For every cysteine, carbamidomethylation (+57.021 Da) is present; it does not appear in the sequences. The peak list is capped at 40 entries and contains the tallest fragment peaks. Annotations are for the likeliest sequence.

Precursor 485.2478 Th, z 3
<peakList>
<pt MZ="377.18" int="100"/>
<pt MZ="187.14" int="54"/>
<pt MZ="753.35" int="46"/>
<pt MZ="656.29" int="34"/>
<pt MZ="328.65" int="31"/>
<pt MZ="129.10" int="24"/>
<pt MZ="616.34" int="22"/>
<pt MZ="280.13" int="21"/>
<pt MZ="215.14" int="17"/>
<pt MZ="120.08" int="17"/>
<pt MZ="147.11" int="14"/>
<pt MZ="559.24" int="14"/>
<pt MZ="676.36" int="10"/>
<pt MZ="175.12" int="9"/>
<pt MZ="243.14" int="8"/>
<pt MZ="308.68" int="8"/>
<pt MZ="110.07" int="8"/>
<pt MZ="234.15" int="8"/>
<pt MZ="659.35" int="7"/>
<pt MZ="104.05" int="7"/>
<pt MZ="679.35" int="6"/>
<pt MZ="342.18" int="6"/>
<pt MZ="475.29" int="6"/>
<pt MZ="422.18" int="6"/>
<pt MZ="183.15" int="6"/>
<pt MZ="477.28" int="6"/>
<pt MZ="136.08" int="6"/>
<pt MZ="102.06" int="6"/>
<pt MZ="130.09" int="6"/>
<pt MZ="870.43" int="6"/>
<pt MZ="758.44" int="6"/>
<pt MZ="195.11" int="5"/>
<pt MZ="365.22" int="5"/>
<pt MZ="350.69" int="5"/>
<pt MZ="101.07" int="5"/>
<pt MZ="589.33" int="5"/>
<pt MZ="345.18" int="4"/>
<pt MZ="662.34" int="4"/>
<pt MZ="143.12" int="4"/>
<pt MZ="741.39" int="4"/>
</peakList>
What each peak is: 175.12 is y1 | 616.34 is y6 | 308.68 is y6^2 | 345.18 is b3 | 342.18 is y3-NH3 | 102.06 is imm(E) | 136.08 is imm(Y)
Proposed peptide: KESSYVGSVGTSPR
Posterior probability: 60%
Other possibilities: WTVDYLSQVGGTK - 15%

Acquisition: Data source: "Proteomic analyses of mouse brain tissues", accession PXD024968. The sample material stems from Mus musculus. Tissue proteins run briefly into an SDS-PAGE gel, single band excised, trypsin digested; label-free shotgun LC-MS/MS on a Q Exactive HF; Mascot search against mouse SwissProt. Protease: trypsin. Tandem mass spectra were obtained on Q Exactive HF by means of HCD fragmentation.